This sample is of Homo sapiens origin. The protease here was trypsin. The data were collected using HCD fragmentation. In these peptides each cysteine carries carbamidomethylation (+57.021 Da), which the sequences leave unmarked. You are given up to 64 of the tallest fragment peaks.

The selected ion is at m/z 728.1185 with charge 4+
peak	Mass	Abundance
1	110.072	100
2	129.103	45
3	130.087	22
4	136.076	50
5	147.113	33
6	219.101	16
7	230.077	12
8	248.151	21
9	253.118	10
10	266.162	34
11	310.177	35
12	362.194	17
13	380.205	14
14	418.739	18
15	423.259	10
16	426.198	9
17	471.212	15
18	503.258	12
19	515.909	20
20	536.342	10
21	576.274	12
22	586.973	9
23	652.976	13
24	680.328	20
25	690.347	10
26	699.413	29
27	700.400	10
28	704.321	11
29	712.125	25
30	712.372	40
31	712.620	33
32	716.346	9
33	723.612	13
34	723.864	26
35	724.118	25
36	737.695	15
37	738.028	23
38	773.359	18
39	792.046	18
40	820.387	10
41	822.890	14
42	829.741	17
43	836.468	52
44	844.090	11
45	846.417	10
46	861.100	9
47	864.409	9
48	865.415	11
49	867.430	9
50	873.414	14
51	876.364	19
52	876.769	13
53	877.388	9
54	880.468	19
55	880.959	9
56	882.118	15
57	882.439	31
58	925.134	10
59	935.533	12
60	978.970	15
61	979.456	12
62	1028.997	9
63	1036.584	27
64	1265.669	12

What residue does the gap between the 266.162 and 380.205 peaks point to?
Difference 114.043, in line with asparagine (N) (residue mass 114.043).

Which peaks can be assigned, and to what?
y(1) 147.113
y(2) 310.177
y(3) 423.259
y(4) 536.342
y(5) 699.413
y(6) 836.468
y(6)²⁺ 418.739
y(7) 935.533
y(8) 1036.584
y(15)³⁺ 586.973
y(21)³⁺ 844.090
y(22)³⁺ 882.118
b(2) 266.162
b(3) 380.205
b(9)²⁺ 576.274
b(11)²⁺ 680.328
b(13)²⁺ 773.359
b(13)³⁺ 515.909
b(14)²⁺ 822.890
b(15)²⁺ 873.414
b(19)³⁺ 737.695
b(20)³⁺ 792.046
b(21)³⁺ 829.741
b(22)³⁺ 867.430
y(1)-H2O 129.103
y(1)-NH3 130.087
b(2)-H2O 248.151
b(3)-H2O 362.194
b(15)-H2O²⁺ 864.409
b(17)-H2O²⁺ 978.970
b(17)-NH3²⁺ 979.456
b(18)-NH3²⁺ 1028.997
parent-CH4SO⁴⁺ 712.125
parent-H2O⁴⁺ 723.612
parent-NH3⁴⁺ 723.864
H immonium 110.072
Y immonium 136.076
parent-CH4SO⁴⁺ 13C 712.372
parent-CH4SO⁴⁺ 13C2 712.620
parent-NH3⁴⁺ 13C 724.118
b(19)³⁺ 13C 738.028

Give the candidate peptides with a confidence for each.
HKNPYHNLM[+15.9949]HAADVTQTVHYLLYK [near certain, 99%]

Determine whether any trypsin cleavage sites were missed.
The missed-cleavage count is 1, with no cut after K2.

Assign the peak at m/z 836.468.
What appears at m/z 836.468 is y(6), namely the last 6 residues (HYLLYK), charge 1+.